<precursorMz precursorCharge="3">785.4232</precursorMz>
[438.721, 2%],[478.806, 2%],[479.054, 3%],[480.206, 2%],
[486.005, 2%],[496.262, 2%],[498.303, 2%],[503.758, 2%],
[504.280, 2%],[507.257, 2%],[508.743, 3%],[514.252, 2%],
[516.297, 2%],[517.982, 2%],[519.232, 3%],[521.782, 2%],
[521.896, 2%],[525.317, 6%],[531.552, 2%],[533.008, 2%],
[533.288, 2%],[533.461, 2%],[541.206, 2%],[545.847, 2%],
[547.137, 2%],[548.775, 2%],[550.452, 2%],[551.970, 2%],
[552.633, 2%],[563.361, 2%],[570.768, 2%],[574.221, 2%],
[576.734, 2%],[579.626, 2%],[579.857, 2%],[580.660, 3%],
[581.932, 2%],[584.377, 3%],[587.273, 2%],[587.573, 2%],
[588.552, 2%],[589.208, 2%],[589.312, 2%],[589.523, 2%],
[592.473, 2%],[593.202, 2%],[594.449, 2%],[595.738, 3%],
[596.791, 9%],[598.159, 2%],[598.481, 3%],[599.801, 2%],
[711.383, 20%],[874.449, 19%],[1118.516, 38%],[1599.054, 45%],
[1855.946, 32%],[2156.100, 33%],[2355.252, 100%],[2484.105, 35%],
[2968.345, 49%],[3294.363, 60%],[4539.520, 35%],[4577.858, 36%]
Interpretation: VVGNKPASGTVIIDEYGEHQIK
Chance of being right: 90%
Modifications: none; Formula: C104H168N28O34; Mass error: +8.5 ppm; Share of listed intensity explained: 19%; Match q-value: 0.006
Interpreted peaks:
y4	525.317
y6	711.383
y7	874.449
y9	1118.516
y20	2156.100
b5	498.303

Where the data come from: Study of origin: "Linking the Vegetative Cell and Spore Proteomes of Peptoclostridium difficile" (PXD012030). organism=Clostridioides difficile 630. Recorded for this sample: strain: 630; method: 15N metabolic labelling; ZIC-HILIC fractionation; nanoLC FT-ICR MS/MS. Peptides were generated by digestion with trypsin.